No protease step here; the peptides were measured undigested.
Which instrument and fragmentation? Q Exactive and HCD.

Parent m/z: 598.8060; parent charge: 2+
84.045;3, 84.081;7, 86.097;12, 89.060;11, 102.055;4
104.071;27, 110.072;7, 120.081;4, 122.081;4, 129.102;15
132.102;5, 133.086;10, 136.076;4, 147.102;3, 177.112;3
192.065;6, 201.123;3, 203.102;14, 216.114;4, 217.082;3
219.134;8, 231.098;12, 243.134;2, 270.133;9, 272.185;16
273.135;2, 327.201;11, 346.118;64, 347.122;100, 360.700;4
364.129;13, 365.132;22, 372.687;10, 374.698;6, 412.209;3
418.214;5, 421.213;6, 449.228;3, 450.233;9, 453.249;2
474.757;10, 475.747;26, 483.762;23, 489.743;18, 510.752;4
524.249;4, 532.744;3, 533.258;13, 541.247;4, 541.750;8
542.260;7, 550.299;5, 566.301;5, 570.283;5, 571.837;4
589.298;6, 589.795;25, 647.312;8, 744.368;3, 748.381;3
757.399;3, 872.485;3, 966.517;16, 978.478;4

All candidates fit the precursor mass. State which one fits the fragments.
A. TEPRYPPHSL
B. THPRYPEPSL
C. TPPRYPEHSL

Candidate A, TEPRYPPHSL.

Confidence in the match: 0.99
Fragment annotation: y1 132.102, y2 219.134, y4 453.249, y5 550.299, y8 966.517, y8^2 483.762, b2 231.098, b5 647.312, b6 744.368, b6^2 372.687, b7^2 421.213, b8 978.478, b8^2 489.743, b9^2 533.258, y2-H2O 201.123, y8-H2O^2 474.757, b7-H2O^2 412.209, b9-H2O^2 524.249, a2 203.102, parent-H2O^2 589.795, imm(E-H2O) 84.045, imm(L/I) 86.097, imm(E) 102.055, imm(H) 110.072, imm(Y) 136.076